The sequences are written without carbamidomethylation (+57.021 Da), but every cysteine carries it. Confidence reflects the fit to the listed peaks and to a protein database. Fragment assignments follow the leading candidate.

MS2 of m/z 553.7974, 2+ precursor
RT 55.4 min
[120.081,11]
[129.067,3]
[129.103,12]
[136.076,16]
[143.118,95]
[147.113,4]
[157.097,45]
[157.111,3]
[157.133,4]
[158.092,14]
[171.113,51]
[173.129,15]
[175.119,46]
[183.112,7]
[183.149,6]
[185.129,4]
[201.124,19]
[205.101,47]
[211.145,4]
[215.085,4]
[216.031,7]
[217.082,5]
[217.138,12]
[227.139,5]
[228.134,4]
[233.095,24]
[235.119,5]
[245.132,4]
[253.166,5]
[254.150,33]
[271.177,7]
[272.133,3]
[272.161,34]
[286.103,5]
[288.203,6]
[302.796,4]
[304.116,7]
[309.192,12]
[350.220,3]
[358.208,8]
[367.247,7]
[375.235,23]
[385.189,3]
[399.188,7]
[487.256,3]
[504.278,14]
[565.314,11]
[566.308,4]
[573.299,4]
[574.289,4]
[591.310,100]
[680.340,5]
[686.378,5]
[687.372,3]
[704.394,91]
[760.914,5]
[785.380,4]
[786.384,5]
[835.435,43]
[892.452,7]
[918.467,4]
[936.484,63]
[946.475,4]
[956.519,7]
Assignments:
143.118 → a2+
158.092 → y1-NH3+
171.113 → b2+
173.129 → internal VT-CO
175.119 → y1+
183.112 → internal VT-H2O
201.124 → internal VT
205.101 → internal TM-CO
215.085 → internal TM-H2O
217.082 → internal SE
217.138 → internal MI-CO
233.095 → internal TM
245.132 → internal MI
254.150 → b3-H2O+
271.177 → y2-NH3+
272.161 → b3+
286.103 → internal SES-H2O
288.203 → y2+
304.116 → internal SES
358.208 → y3-NH3+
375.235 → y3+
385.189 → b4-H2O+
487.256 → y4-NH3+
504.278 → y4+
573.299 → y5-H2O+
574.289 → y5-NH3+
591.310 → y5+
686.378 → y6-H2O+
687.372 → y6-NH3+
704.394 → y6+
835.435 → y7+
918.467 → y8-H2O+
936.484 → y8+
Top hit: AVTMISESLR (confident)
Modifications: none | Formula: C46H83N13O16S | Calculated monoisotopic mass: 1105.5801 Da | Precursor error: +0.1 ppm | Bonds covered: 8 of 9 | Protein match: Probable alcohol dehydrogenase (PMI0657, B4ESZ6) | Position in protein: 219-228 | Order not shown by the fragments: A1-V2

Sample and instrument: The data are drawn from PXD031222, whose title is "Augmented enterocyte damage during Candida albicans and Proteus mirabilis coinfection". Organisms in this study: Candida albicans and Proteus mirabilis HI4320. The proteins underwent trypsin digestion. Note that the instrument was Q Exactive HF.